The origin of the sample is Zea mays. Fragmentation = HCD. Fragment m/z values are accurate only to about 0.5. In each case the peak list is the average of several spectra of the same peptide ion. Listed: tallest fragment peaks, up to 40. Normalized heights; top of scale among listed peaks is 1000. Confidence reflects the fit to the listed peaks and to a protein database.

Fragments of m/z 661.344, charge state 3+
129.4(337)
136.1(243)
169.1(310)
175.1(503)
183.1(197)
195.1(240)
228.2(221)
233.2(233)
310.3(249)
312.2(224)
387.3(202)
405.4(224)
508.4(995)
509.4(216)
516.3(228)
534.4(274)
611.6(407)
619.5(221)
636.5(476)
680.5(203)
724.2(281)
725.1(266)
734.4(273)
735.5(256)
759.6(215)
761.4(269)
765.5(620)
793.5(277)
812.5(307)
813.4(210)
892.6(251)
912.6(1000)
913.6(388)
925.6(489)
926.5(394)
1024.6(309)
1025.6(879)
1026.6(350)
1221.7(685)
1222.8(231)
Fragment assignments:
| m/z | ion |
|---|---|
| 175.1 | y1 |
| 312.2 | y2 |
| 508.4 | y4 |
| 636.5 | y5 |
| 765.5 | y6 |
| 912.6 | y7 |
| 1025.6 | y8 |
| 1221.7 | y10 |
| 611.6 | y10^2 |
| 228.2 | b2 |
| 761.4 | b7 |
| 619.5 | y5-17 |
| 509.4 | y4 13C |
| 913.6 | y7 13C |
| 1026.6 | y8 13C |
| 1222.8 | y10 13C |
Suggested sequence: LNEM(ox)GVTPVLFEQPVHR 0.99
Calculated monoisotopic mass: 1981.0091 Da; Residues whose order the peaks leave open: L1-N2, E3-T7, P8-V9, P14-V15